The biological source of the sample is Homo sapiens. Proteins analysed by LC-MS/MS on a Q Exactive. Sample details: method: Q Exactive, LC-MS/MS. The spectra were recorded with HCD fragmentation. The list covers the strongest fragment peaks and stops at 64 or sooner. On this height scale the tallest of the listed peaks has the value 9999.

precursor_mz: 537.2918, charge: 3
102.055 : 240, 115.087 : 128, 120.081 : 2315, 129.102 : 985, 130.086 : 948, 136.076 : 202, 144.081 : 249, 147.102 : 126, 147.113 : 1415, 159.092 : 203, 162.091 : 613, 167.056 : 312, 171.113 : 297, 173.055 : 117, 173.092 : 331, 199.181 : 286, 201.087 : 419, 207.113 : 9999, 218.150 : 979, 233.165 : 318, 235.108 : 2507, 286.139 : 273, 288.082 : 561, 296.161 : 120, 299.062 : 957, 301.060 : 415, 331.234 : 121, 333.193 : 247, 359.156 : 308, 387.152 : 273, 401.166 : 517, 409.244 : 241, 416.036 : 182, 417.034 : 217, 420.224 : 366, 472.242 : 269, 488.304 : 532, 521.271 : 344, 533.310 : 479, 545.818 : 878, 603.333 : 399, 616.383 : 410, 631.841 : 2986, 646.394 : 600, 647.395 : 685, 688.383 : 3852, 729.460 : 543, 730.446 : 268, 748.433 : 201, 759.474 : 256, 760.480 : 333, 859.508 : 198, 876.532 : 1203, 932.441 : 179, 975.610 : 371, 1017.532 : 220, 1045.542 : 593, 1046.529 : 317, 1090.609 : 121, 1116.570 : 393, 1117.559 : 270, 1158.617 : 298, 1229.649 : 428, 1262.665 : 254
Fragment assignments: 147.11 = y1 +K, 218.15 = y2 +A, 331.23 = y3 +L, 616.38 = y5 +RE, 729.46 = y6 +L, 876.53 = y7 +F, 975.61 = y8 +V, 488.30 = y8 2+, 545.82 = y9 2+ +D, 603.33 = y10 2+ +D, 1262.67 = y11 +G, 631.84 = y11 2+, 688.38 = y12 2+ +L, 235.11 = b2 +SF, 129.10 = y1-H2O, 130.09 = y1-NH3, 859.51 = y7-NH3, 207.11 = a2, 171.11 = LG internal, 173.06 = GD internal, 286.14 = LGD internal, 288.08 = GDD internal, 387.15 = GDDV internal, 401.17 = LGDD internal, 102.06 = Imm-E, 120.08 = Imm-F
Ranked matches:
1. SFLGDDVFLRELAK (0.99)
Modified residues: none
Monoisotopic mass: 1608.8512 Da
Mass error: +1.5 ppm
Share of listed intensity explained: 73%
Cleavages seen: 11 of 13
Taxon: Homo sapiens
Measured neutral mass: 1608.854 Da